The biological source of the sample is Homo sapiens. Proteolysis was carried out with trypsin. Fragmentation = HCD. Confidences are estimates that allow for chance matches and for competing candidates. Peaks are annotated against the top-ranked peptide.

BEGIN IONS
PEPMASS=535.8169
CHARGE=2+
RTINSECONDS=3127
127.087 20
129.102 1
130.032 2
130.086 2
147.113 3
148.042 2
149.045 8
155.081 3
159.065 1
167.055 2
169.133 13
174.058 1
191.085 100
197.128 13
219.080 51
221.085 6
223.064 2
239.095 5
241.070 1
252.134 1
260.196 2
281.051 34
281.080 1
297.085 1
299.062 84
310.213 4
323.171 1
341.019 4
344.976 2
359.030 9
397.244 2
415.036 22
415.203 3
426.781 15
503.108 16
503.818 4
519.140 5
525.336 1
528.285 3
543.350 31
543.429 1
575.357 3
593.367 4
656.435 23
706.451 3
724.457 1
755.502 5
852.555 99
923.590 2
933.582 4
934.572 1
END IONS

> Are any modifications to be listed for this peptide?
Yes. Present: oxidation on M1.

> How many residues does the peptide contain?
10 residues in total.

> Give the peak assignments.
y1 at 147.113 | y2 at 260.196 | y5 at 543.350 | y6 at 656.435 | y7 at 755.502 | y8 at 852.555 | y8 2+ at 426.781 | y9 at 923.590 | b2 at 219.080 | b4 at 415.203 | b5 at 528.285 | y1-H2O at 129.102 | y1-NH3 at 130.086 | y5-H2O at 525.336 | b2-CH4SO at 155.081 | b3-CH4SO at 252.134 | a2 at 191.085 | p-CH4SO 2+ at 503.818 | internal-PV-CO at 169.133 | internal-PV at 197.128 | internal-PVL at 310.213 | internal-VLPS at 397.244 | internal-PVLPSV at 593.367

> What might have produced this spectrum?
M[Oxidation]APVLPSVLK
Posterior probability: 0.99
Other contenders: none in contention

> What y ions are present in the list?
y1, y2, y5, y6, y7, y8 and y9.